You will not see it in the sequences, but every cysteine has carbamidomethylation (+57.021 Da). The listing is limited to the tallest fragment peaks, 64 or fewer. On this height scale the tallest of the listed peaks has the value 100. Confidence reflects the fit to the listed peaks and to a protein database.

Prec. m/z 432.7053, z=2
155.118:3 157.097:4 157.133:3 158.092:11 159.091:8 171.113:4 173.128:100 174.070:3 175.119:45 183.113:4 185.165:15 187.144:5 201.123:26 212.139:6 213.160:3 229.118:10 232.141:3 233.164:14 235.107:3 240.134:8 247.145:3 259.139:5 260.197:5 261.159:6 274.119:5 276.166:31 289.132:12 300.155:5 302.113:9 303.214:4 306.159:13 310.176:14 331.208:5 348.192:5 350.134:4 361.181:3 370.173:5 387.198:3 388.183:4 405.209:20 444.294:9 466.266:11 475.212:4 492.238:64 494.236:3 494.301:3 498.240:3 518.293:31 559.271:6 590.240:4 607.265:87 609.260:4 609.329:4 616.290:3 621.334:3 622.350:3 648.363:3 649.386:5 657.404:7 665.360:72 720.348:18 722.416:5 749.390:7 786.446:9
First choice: GSIDWMR - confident
Formula: C37H57N11O11S; Precursor mass error: +0.1 ppm; Bonds covered: 5 of 6; Source protein: site-specific DNA-methyltransferase (adenine-specific) (hsdM, Q5LPW6); Residues: 754-760; Measured neutral mass: 863.396 Da
Peak identities:
y1-NH3	158.092
Imm-W	159.091
y1	175.119
b3-H2O	240.134
y2-NH3	289.132
y2	306.159
y3-NH3	475.212
y3	492.238
y4-NH3	590.240
y4	607.265
y5	720.348
Apparently also in the isolation window: SLFLETR (2+), giving b2 201.123, y2 276.166, b3 348.192, y3 405.209, y4 518.293, y5 665.360

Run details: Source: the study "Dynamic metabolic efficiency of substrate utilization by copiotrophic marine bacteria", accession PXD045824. Species in the dataset: Alteromonas macleodii and Ruegeria pomeroyi DSS-3. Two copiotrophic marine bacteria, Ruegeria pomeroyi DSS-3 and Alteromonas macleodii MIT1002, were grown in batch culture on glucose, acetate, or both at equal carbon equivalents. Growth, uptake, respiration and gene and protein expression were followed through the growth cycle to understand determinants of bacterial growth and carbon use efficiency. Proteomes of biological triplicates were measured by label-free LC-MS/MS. Sample conditions: strain: DSS-3; material: cells; medium: glucose + acetate. Cleavage enzyme: trypsin. The peptides were measured on Orbitrap Fusion.